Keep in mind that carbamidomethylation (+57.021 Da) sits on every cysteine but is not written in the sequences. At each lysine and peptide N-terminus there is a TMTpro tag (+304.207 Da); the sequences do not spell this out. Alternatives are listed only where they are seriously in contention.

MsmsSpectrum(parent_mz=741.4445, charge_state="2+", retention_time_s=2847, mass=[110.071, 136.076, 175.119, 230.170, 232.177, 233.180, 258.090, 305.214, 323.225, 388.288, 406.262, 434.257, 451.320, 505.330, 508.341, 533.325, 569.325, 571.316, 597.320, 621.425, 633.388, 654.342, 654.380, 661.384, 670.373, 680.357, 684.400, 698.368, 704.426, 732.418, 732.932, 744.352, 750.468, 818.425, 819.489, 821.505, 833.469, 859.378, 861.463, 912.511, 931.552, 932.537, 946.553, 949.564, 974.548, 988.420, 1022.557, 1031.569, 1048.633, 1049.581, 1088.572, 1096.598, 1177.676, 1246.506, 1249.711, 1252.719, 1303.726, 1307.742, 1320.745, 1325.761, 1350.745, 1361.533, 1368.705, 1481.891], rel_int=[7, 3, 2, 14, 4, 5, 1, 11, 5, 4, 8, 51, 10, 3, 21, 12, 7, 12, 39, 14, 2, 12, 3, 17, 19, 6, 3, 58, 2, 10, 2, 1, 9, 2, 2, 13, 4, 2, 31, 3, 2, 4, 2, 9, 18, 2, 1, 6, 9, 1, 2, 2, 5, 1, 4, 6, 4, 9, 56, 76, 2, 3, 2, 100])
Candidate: EVQAEIGK
Estimated confidence: very strong
Runners-up: n/a
Modifications: only the fixed ones
Calculated monoisotopic mass: 1480.8746 Da
Precursor error: -0.1 ppm
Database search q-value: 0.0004
Precursor neutral mass: 1480.874 Da
Peak identities: [(305.214, "tag ion"), (406.262, "a1"), (434.257, "b1"), (451.320, "y1"), (505.330, "a2"), (508.341, "y2"), (533.325, "b2"), (621.425, "y3"), (633.388, "a3"), (661.384, "b3"), (704.426, "a4"), (732.418, "b4"), (732.932, "precursor-NH3(2+)"), (750.468, "y4"), (821.505, "y5"), (833.469, "a5"), (861.463, "b5"), (931.552, "y6-H2O"), (932.537, "y6-NH3"), (946.553, "a6"), (949.564, "y6"), (974.548, "b6"), (1031.569, "b7"), (1048.633, "y7"), (1481.891, "precursor")]

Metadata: Material from Rattus norvegicus was analysed. Sample conditions: material: hippocampus; time: young adult (8 weeks old at start); tmt mix: ethanol gavage and water gavage rats; fraction: 20. The proteins had been digested by trypsin. Mass spectrometer: Q Exactive HF.